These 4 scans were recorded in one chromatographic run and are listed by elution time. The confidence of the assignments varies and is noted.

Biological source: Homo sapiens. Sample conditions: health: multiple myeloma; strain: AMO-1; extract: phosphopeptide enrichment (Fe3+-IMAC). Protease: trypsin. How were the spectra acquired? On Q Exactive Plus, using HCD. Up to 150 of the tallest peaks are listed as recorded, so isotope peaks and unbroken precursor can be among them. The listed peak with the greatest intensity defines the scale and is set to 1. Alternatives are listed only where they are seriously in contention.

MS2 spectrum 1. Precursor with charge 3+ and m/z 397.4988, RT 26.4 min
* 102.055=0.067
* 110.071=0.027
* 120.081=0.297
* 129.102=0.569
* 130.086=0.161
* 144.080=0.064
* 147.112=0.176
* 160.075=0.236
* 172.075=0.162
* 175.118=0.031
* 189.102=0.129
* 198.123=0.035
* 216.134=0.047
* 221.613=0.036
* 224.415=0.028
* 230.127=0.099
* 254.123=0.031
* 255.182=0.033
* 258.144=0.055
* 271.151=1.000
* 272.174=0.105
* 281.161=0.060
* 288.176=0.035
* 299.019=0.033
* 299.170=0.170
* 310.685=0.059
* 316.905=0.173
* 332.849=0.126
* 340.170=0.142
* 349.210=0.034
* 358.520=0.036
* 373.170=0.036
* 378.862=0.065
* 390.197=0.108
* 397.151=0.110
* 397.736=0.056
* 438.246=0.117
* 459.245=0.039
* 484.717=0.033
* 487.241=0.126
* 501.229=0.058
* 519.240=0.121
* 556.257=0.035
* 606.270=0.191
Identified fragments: 147.112 y1, 390.197 y3, 519.240 y4, 606.270 y5, 271.151 b2, 129.102 y1-H2O, 130.086 y1-NH3, 258.144 y2-H2O, 373.170 y3-NH3, 501.229 y4-H2O, 254.123 b2-NH3, 340.170 b3-H3PO4, 487.241 b4-H3PO4, 102.055 Imm-E, 120.081 Imm-F
Hits:
  RNS[Phospho]FSENEK	99%
PTMs: phosphorylation on S3; Theoretical neutral mass: 1189.4765 Da; Share of listed intensity explained: 59%; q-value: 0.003; Observed mass: 1189.475 Da; Order not shown by the fragments: R1-N2, S3-F4, N7-E8

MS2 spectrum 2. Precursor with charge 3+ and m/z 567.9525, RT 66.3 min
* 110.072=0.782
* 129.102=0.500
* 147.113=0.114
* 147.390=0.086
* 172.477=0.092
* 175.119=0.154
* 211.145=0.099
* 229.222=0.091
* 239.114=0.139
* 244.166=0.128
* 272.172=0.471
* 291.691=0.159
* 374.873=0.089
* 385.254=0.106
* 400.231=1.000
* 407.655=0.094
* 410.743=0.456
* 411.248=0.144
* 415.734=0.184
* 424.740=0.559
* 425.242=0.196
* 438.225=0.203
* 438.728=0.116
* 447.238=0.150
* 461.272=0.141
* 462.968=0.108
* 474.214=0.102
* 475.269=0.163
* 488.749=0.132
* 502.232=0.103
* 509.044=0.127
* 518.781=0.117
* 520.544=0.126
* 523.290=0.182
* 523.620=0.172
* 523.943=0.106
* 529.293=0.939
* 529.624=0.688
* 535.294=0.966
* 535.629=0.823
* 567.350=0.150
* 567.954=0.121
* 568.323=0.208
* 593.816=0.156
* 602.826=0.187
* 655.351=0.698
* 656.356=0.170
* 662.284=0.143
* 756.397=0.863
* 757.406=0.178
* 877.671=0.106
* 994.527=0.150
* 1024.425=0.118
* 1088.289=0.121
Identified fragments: 175.119 y1, 272.172 y2, 385.254 y3, 400.231 b3, 424.740 b7++, 475.269 b8++, 518.781 b9++, 655.351 y6-H3PO4, 756.397 y7-H3PO4, 447.238 y8-H3PO4++, 602.826 y11-H3PO4++, 415.734 b7-H2O++, 535.294 precursor-H3PO4+++, 567.954 precursor+++, 211.145 int. PL, 239.114 int. TH, 110.072 Imm-H, 425.242 b7++ M+1, 535.629 precursor-H3PO4+++ M+1, 656.356 y6-H3PO4 M+1, 757.406 y7-H3PO4 M+1
Hits:
  RKDPLTHTSNS[Phospho]LPR	85%
  RKDPLTHTS[Phospho]NSLPR	15%
Positional isomers that this scan does not fully resolve.
PTMs: phosphorylation on S11; Theoretical neutral mass: 1700.8359 Da; Share of listed intensity explained: 56%; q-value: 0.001; Observed mass: 1700.836 Da; Order not shown by the fragments: R1-D3, P4-H7, N10-S11

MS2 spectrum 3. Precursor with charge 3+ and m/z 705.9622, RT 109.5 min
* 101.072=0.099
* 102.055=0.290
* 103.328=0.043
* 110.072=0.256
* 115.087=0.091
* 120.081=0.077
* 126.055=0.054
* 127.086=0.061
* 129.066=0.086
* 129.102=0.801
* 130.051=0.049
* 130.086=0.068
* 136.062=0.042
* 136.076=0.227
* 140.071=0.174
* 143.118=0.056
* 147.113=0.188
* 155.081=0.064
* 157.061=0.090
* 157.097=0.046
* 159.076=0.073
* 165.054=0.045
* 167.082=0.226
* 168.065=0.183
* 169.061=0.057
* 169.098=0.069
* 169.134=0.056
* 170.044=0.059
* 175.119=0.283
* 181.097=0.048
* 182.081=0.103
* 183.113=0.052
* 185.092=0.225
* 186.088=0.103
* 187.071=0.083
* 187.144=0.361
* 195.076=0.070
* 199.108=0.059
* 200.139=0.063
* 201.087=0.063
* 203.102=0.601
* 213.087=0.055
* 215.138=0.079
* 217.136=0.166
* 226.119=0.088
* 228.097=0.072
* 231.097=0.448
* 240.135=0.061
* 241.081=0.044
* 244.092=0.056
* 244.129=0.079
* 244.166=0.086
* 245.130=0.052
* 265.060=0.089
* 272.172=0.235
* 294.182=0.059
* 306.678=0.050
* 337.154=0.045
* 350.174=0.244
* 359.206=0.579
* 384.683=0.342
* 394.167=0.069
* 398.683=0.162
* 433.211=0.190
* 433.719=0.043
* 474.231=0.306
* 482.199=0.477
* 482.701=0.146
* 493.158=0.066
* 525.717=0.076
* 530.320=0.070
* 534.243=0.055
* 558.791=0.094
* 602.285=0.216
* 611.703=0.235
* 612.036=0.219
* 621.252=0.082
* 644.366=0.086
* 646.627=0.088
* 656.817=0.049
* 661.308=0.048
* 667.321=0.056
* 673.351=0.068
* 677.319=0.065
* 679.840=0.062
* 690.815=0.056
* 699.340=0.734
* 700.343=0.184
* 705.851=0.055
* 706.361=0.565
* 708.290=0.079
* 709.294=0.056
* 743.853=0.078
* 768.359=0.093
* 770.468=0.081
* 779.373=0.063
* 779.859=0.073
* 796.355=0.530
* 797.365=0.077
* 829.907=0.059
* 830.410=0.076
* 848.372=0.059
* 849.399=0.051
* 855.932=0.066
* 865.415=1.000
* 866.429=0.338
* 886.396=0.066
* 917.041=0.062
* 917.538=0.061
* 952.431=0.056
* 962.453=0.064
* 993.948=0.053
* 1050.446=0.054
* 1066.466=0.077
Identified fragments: 175.119 y1, 272.172 y2, 359.206 y3, 474.231 y4, 602.285 y5, 699.340 y6, 350.174 y6++, 482.199 y8++, 525.717 y9++, 231.097 b2, 493.158 b4, 621.252 b5, 708.290 b6, 1066.466 b9, 768.359 y7-H3PO4, 384.683 y7-H3PO4++, 865.415 y8-H3PO4, 433.211 y8-H3PO4++, 213.087 b2-H2O, 394.167 b7-H2O++, 203.102 a2, 157.097 int. SP-CO, 167.082 int. SP-H2O, 185.092 int. SP, 226.119 int. PQ, 244.092 int. QD, 244.129 int. DK, 245.130 int. PF, 265.060 int. PS[Phospho], 101.072 Imm-Q, 102.055 Imm-E, 120.081 Imm-F, 482.701 y8++ M+1, 700.343 y6 M+1, 709.294 b6 M+1
Hits:
  TEM[Oxidation]DKSPFNSPS[Phospho]PQDSPR	99%
PTMs: oxidation on M3 and phosphorylation on S12; Theoretical neutral mass: 2114.8616 Da; Share of listed intensity explained: 48%; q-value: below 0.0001; Observed mass: 2114.865 Da; Order not shown by the fragments: T1-E2, M3-D4, P7-N9, P11-S12

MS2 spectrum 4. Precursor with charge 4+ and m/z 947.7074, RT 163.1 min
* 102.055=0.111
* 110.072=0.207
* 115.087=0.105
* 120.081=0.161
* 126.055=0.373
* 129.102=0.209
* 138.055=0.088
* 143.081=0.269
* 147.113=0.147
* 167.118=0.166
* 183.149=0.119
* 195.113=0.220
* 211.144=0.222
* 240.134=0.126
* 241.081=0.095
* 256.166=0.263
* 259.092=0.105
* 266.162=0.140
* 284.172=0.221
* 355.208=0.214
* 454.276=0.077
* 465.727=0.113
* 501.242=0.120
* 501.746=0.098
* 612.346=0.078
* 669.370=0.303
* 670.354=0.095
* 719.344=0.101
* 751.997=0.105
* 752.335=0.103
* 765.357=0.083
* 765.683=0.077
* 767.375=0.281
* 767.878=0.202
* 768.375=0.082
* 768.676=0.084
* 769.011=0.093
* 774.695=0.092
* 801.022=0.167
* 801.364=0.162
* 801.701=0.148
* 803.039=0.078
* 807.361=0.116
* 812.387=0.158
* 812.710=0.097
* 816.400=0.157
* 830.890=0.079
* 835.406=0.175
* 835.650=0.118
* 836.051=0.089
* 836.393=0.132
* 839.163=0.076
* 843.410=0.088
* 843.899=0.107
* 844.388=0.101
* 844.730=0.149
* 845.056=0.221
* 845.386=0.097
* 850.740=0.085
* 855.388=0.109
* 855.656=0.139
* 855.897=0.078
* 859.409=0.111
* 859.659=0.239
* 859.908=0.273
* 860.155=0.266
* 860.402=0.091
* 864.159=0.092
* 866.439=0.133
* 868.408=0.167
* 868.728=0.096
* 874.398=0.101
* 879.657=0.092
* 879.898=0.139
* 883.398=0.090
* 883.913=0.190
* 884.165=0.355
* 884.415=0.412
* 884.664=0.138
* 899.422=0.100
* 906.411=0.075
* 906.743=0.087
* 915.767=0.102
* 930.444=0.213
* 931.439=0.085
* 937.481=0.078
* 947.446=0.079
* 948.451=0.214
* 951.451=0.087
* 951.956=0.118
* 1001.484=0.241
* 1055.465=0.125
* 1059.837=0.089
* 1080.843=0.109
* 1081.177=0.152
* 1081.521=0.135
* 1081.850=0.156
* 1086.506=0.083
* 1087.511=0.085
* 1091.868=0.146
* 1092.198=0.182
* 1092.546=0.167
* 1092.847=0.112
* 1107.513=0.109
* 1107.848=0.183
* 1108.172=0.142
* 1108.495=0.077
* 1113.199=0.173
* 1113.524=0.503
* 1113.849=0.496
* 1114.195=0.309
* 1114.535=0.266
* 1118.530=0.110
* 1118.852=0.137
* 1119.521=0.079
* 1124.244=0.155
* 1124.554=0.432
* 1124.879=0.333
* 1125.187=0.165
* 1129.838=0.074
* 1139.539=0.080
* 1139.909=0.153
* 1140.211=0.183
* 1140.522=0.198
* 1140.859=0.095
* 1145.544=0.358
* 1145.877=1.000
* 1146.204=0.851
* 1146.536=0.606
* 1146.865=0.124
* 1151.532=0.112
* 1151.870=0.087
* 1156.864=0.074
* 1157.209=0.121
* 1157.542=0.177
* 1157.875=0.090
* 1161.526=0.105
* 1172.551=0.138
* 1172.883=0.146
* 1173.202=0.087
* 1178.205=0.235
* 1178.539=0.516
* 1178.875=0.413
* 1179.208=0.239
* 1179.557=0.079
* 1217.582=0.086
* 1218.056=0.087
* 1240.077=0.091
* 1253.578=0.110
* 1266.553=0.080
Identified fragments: 147.113 y1, 284.172 y2, 355.208 y3, 454.276 y4, 612.346 y6, 669.370 y7, 816.400 y8, 930.444 y9, 465.727 y9++, 1001.484 y10, 501.242 y10++, 951.451 y19++, 1161.526 y22++, 774.695 y22+++, 1113.524 y30+++, 1145.877 y31+++, 1178.205 y32+++, 883.913 y32++++, 143.081 b2, 256.166 b3, 129.102 y1-H2O, 266.162 y2-H2O, 937.481 y10-CH4SO, 843.410 y17-H2O++, 843.899 y17-NH3++, 115.087 a2, 102.055 Imm-E, 110.072 Imm-H, 120.081 Imm-F, 501.746 y10++ M+1, 884.165 y32++++ M+1, 884.415 y32++++ M+2, 884.664 y32++++ M+3, 931.439 y9 M+1, 951.956 y19++ M+1, 1113.849 y30+++ M+1, 1146.204 y31+++ M+1, 1146.536 y31+++ M+2, 1146.865 y31+++ M+3, 1178.539 y32+++ M+1, 1178.875 y32+++ M+2, 1179.208 y32+++ M+3
Hits:
  AAIPPPVYEEQDRPRS[Phospho]PTGPSNSFLANM[Oxidation]GGTVAHK	45%
  AAIPPPVYEEQDRPRSPTGPS[Phospho]NSFLANM[Oxidation]GGTVAHK	20%
  AAIPPPVYEEQDRPRSPTGPSNS[Phospho]FLANM[Oxidation]GGTVAHK	20%
Positional isomers that this scan does not fully resolve.
Observed mass: 3786.800 Da